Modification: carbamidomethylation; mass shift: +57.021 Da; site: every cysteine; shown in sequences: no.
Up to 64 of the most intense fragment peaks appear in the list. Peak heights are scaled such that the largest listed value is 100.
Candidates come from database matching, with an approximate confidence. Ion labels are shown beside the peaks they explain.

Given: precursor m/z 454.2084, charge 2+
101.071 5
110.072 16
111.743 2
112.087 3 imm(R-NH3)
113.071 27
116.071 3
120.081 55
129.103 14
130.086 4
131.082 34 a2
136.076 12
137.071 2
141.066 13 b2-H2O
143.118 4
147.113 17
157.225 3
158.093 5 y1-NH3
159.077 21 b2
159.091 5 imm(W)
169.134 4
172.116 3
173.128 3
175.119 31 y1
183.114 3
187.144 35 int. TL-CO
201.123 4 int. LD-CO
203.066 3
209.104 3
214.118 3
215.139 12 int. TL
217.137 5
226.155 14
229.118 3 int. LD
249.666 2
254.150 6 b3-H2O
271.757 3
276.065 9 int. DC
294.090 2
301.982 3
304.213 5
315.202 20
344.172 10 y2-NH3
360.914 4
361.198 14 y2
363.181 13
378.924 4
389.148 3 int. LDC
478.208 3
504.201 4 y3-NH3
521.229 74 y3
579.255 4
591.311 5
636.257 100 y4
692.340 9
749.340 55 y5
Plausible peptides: {"GTLDCWR": "secure, 99%"}
Calculated monoisotopic mass: 906.4018 Da | Mass error: +0.5 ppm | Intensity explained: 61% | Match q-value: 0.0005 | Order not fixed by the main ion series: G1-T2

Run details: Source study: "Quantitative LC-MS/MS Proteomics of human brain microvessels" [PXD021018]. Source species: Homo sapiens. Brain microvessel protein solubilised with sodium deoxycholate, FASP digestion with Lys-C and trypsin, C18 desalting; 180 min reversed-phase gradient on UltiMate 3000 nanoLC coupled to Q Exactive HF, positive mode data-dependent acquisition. The sample: material: brain microvessels; extract: tryptic peptides (FASP). Cleaved with trypsin. Fragmentation: HCD; instrument: Q Exactive HF.